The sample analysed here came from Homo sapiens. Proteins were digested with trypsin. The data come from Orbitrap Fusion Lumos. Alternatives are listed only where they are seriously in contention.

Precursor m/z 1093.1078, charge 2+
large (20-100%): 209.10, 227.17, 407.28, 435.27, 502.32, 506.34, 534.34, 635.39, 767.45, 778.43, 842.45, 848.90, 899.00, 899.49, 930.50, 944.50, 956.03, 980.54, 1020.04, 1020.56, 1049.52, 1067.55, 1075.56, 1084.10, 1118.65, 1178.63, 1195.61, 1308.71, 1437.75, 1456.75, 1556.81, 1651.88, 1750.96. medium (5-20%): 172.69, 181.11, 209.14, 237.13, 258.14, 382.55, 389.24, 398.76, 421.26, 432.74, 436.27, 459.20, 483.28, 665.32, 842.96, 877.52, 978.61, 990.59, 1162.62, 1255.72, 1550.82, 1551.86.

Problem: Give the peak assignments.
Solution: 389.24 [y(3) +LEK], 502.32 [y(4) +L], 767.45 [y(6) +HQ], 930.50 [y(7) +Y], 1067.55 [y(8) +H], 1195.61 [y(9) +Q], 1308.71 [y(10) +L], 1437.75 [y(11) +E], 1550.82 [y(12) +L], 1651.88 [y(13) +T], 1750.96 [y(14) +V], 944.50 [y(15)²⁺ +H], 227.17 [b(2) +LL], 435.27 [b(4) +AH], 534.34 [b(5) +V], 635.39 [b(6) +T], 877.52 [b(8) +LE], 990.59 [b(9) +L], 1118.65 [b(10) +Q], 1255.72 [b(11) +H], 778.43 [b(13)²⁺ +YH], 842.45 [b(14)²⁺ +Q], 899.00 [b(15)²⁺ +L], 1020.04 [b(17)²⁺ +LE], 258.14 [y(2)-H2O], 407.28 [a(4)], 506.34 [a(5)], 1084.10 [parent-H2O²⁺], 181.11 [internal AH-CO], 209.10 [internal AH], 209.14 [internal HV-CO], 237.13 [internal HV]

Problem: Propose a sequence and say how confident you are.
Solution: LLAHVTLELQHYHQLLEK (confidence 0.99)

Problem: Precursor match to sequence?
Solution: The error is -2.0 ppm relative to the theoretical m/z of 1093.1100.

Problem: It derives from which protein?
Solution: Methionine--tRNA ligase, cytoplasmic (MARS1, P56192), residues 681 to 698.